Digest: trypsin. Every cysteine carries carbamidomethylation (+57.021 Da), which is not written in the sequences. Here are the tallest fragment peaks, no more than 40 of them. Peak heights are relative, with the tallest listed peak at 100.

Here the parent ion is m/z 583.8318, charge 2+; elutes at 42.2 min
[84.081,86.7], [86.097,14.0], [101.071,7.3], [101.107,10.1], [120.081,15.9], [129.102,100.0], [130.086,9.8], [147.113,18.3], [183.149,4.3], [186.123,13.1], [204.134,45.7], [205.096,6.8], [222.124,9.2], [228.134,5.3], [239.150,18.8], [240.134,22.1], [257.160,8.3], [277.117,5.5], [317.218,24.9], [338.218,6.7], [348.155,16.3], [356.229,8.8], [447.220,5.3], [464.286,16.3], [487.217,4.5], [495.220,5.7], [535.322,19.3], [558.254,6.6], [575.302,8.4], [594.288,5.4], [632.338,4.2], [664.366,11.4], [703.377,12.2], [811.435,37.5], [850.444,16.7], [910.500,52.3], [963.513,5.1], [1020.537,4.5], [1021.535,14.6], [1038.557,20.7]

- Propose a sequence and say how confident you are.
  {"KQVFEAFLGK": "almost certain, 99%"}

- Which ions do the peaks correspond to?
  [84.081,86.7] immonium K-17, [86.097,14.0] immonium L/I, [101.071,7.3] immonium Q, [101.107,10.1] a1, [120.081,15.9] immonium F, [129.102,100.0] y1-18, [130.086,9.8] y1-17, [147.113,18.3] y1, [183.149,4.3] n/a, [186.123,13.1] y2-18, [204.134,45.7] y2, [205.096,6.8] n/a, [222.124,9.2] n/a, [228.134,5.3] int. QV, [239.150,18.8] b2-18, [240.134,22.1] b2-17, [257.160,8.3] b2, [277.117,5.5] int. FE, [317.218,24.9] y3, [338.218,6.7] b3-18, [348.155,16.3] int. FEA, [356.229,8.8] b3, [447.220,5.3] int. VFEA, [464.286,16.3] y4, [487.217,4.5] n/a, [495.220,5.7] int. FEAF, [535.322,19.3] y5, [558.254,6.6] n/a, [575.302,8.4] n/a, [594.288,5.4] n/a, [632.338,4.2] b5, [664.366,11.4] y6, [703.377,12.2] b6, [811.435,37.5] y7, [850.444,16.7] b7, [910.500,52.3] y8, [963.513,5.1] n/a, [1020.537,4.5] n/a, [1021.535,14.6] y9-17, [1038.557,20.7] y9

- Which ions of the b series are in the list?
  b2, b3, b5, b6 and b7.

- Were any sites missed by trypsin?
  Yes, 1; the enzyme did not cut after K1.

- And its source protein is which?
  Farnesyl diphosphate synthase (SMACR_03244, A0A8S9A2J7), residues 332 to 341.

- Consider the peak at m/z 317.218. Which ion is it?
  The identity of the m/z 317.218 peak is y3: the last 3 residues (LGK), charge 1+.